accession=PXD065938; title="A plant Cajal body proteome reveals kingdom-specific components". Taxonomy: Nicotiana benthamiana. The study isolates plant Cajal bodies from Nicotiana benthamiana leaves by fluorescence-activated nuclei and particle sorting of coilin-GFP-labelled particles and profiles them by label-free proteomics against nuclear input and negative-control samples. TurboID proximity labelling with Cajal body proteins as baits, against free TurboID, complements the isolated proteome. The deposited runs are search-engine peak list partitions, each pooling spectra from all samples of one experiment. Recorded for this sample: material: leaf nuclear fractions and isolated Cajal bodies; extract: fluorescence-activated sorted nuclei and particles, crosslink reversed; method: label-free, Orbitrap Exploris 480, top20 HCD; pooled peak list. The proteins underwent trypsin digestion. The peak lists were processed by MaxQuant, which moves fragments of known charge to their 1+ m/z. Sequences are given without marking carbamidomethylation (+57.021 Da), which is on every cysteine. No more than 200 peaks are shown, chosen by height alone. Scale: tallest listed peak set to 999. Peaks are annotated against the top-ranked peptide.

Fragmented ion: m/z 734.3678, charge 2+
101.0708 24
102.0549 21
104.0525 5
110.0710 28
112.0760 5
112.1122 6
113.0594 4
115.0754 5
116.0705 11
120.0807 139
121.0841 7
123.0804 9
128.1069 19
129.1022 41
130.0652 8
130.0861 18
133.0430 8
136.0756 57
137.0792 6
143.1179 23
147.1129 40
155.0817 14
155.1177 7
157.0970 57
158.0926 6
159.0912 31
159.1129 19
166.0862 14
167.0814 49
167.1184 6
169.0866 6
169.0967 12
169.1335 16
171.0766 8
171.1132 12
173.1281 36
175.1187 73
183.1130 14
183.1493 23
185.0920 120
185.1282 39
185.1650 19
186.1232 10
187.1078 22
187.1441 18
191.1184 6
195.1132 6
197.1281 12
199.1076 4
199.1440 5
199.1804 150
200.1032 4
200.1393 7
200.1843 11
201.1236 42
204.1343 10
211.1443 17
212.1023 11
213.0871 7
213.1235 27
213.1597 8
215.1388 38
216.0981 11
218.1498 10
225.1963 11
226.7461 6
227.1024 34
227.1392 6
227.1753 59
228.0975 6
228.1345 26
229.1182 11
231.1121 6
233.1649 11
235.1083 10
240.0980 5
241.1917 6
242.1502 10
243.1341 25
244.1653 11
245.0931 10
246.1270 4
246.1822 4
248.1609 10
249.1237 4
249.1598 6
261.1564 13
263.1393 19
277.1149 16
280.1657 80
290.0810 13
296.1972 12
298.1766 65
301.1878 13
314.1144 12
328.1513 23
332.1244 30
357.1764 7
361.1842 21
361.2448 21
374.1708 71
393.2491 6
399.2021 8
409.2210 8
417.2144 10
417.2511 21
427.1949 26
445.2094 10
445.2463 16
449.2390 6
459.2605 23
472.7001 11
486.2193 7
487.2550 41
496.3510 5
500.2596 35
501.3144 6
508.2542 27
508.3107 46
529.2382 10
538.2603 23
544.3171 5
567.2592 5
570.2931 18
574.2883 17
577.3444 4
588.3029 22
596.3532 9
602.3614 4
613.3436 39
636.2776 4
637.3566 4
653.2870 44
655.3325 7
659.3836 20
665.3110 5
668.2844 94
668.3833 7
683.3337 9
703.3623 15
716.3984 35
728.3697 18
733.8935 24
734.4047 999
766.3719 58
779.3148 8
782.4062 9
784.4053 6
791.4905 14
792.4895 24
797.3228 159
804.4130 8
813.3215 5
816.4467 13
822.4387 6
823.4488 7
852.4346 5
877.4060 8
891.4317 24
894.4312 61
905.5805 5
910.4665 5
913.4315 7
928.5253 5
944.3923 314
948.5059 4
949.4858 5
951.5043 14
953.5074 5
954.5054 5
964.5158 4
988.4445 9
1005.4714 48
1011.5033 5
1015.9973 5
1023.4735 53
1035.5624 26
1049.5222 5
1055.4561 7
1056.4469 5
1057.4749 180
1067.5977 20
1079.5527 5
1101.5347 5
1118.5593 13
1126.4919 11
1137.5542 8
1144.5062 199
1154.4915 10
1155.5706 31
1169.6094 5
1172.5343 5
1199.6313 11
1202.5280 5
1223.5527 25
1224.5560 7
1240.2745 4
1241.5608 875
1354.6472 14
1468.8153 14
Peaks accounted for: 175.1187 [y1]; 361.1842 [y3]; 508.2542 [y4]; 668.2844 [y5]; 797.3228 [y6]; 944.3923 [y7]; 472.7001 [y7++]; 1057.4749 [y8]; 529.2382 [y8++]; 1144.5062 [y9]; 1241.5608 [y10]; 1354.6472 [y11]; 227.1753 [b2]; 158.0926 [y1-NH3]; 779.3148 [y6-H2O]; 1126.4919 [y9-H2O]; 1223.5527 [y10-H2O]; 393.2491 [b4-H2O]; 199.1804 [a2]; 157.0970 [PS-CO internal]; 167.0814 [PS-H2O internal]; 173.1281 [SL-CO internal]; 183.1130 [SL-H2O internal]; 183.1493 [LP-CO internal]; 185.0920 [PS internal]; 201.1236 [SL internal]; 211.1443 [LP internal]; 280.1657 [LPS-H2O internal]; 290.0810 [EC internal]; 298.1766 [LPS internal]; 445.2463 [PSLF internal]; 574.2883 [PSLFE internal]; 102.0549 [Imm-E]; 120.0807 [Imm-F]; 133.0430 [Imm-C(cam)]; 121.0841 [Imm-F isotope]; 200.1843 [a2 isotope]; 1224.5560 [y10-H2O isotope]
Peptide candidates:
* LLPSLFECFGER [0.99]
Mods: only the fixed ones | Calculated monoisotopic mass: 1466.7228 Da | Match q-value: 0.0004 | Measured neutral mass: 1466.721 Da